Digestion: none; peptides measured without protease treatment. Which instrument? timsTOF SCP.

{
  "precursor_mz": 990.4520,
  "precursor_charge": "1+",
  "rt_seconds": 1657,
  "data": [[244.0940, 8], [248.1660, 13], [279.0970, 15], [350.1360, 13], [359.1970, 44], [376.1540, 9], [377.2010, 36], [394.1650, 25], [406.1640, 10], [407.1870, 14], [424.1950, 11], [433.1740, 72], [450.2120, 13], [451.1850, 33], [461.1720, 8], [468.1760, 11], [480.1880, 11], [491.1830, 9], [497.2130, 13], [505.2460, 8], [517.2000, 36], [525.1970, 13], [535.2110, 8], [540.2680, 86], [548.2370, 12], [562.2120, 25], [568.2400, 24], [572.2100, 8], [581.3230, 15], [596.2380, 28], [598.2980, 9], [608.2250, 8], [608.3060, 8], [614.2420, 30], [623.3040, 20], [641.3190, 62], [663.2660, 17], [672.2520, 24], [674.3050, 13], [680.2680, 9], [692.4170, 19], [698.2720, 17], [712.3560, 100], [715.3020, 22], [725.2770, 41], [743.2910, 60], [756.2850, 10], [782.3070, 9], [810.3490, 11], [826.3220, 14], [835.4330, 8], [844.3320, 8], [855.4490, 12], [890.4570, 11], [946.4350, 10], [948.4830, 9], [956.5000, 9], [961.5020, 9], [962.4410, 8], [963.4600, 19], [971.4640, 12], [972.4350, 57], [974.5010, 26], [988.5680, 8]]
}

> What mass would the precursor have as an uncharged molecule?
989.445 Da, from (m/z − 1.00728) × 1.

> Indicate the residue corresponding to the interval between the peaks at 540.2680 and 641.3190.
They sit 101.0510 apart, and that matches threonine (T) (residue mass 101.0477).

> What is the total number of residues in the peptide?
8 residues long.

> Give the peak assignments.
y2	248.1660
y3	377.2010
y4	540.2680
y5	641.3190
y6	712.3560
b2	279.0970
b3	350.1360
b4	451.1850
b5	614.2420
b6	743.2910
b7	844.3320
y3-H2O	359.1970
y5-H2O	623.3040
y7-NH3	810.3490
b4-H2O	433.1740
b5-H2O	596.2380
b6-H2O	725.2770
b7-H2O	826.3220
a6	715.3020
prec-H2O	972.4350
internal TYE-H2O	376.1540
internal TYE	394.1650

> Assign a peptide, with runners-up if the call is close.
YDATYETK
Match confidence: 99%

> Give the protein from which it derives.
Cofilin-1 (CFL1, P23528), residues 85 to 92 (other genes whose proteins hold it: 1).

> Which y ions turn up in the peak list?
y2, y3, y4, y5 and y6.